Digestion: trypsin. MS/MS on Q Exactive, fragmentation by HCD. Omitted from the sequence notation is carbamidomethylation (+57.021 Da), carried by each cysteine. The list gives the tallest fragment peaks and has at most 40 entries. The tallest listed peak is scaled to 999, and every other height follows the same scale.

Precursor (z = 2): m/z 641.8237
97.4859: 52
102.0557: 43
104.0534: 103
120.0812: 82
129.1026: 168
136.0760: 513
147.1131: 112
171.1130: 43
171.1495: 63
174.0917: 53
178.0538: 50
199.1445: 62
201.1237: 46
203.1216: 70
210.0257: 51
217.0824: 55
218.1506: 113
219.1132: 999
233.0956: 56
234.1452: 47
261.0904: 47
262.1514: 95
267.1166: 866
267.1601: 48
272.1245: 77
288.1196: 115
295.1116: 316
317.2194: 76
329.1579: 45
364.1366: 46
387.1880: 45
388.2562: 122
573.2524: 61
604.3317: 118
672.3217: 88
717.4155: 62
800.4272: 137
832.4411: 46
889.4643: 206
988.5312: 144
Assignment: YMVGDISEAVAK - 0.99
PTMs: none | Bond coverage: 9 of 11 | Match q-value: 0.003
Peak labels:
- 147.1131: y1
- 218.1506: y2
- 317.2194: y3
- 388.2562: y4
- 604.3317: y6
- 717.4155: y7
- 832.4411: y8
- 889.4643: y9
- 988.5312: y10
- 295.1116: b2
- 129.1026: y1-H2O
- 201.1237: y2-NH3
- 267.1166: a2
- 171.1130: internal AV
- 217.0824: internal SE
- 272.1245: internal VGD
- 288.1196: internal SEA
- 387.1880: internal SEAV
- 102.0557: Imm-E
- 104.0534: Imm-M
- 136.0760: Imm-Y